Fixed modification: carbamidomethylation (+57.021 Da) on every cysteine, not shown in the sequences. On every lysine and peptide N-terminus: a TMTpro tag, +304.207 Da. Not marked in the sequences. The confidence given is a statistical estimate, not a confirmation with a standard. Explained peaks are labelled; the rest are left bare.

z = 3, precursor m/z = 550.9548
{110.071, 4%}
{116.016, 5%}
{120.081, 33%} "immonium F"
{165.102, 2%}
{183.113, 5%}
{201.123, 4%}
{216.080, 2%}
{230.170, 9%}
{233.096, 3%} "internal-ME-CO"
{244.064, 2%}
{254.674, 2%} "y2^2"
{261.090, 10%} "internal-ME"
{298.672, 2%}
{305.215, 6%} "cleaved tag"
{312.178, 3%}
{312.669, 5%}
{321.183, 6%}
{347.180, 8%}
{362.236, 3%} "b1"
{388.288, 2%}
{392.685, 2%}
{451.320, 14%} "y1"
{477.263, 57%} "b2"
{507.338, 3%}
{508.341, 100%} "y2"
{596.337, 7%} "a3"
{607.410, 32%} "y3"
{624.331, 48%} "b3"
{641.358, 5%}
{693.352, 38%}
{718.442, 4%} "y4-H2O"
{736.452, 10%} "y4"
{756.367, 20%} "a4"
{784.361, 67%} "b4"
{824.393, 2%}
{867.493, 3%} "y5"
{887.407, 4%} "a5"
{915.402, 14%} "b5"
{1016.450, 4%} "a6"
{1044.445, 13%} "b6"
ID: GDFCMEVGK
ID confidence: firm
Modifications: only the fixed ones; Calculated monoisotopic mass: 1649.8402 Da; Precursor error: +1.4 ppm; Protein match: Nucleoside diphosphate kinase 3 (Nme3, Q9WV85); Protein positions: 123-131; Taxon: Mus musculus; Order not fixed by the main ion series: none

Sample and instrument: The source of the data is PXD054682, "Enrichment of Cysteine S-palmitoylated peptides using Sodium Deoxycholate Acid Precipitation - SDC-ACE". The study's record names Acyrthosiphon pisum and Mus musculus. Sample details: material: tissue membrane protein fraction (pooled TMT mix of six tissues); tmt channels: kidney, heart, brain, liver, brown adipose tissue, white adipose tissue (2 replicates each), tissue mixture; extract: SDC-ACE enriched de-palmitoylated peptides; method: TMTpro labelling, high pH RP fractionation, Orbitrap Exploris 480, HCD; fraction: high pH fraction 05. Protein cleavage by trypsin. How were the ions fragmented? By HCD.